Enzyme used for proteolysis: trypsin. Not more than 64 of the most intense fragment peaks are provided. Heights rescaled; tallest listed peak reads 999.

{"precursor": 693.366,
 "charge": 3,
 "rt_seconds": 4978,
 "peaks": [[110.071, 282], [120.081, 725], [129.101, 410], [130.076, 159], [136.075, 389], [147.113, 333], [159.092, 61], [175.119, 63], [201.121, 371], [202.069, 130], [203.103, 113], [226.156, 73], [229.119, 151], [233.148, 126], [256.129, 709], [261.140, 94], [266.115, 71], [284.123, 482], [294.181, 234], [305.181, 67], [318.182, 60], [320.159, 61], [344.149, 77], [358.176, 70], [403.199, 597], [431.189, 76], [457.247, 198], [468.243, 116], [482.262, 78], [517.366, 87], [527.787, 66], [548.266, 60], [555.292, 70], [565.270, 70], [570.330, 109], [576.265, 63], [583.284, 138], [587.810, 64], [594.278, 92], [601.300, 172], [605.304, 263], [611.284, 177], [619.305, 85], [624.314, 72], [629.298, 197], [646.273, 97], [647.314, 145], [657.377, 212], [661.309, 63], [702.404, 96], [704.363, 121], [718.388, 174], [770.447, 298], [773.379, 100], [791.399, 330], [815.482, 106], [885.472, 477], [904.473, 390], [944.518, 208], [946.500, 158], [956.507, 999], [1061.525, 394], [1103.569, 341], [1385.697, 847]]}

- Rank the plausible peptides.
  * KPYSLDSLLDDLLHYASK | 0.99

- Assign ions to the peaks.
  {"immonium H": 110.07, "y1-H2O": 129.10, "immonium Y": 136.08, "y1": 147.11, "b2": 226.16, "y3": 305.18, "y4": 468.24, "int. PYSLD": 576.27, "y10 2+": 587.81, "y5": 605.30, "b11 2+": 624.31, "b6": 704.36, "y6": 718.39, "b7-H2O": 773.38, "b7": 791.40, "b8": 904.47, "y8": 946.50, "y9": 1061.53}

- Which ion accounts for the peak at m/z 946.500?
  The ion at m/z 946.500 is y8, corresponding to the last 8 residues (DLLHYASK), charge 1+.

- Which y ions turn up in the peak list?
  y1, y3, y4, y5, y6, y8, y9 and y10.

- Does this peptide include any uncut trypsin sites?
  None present.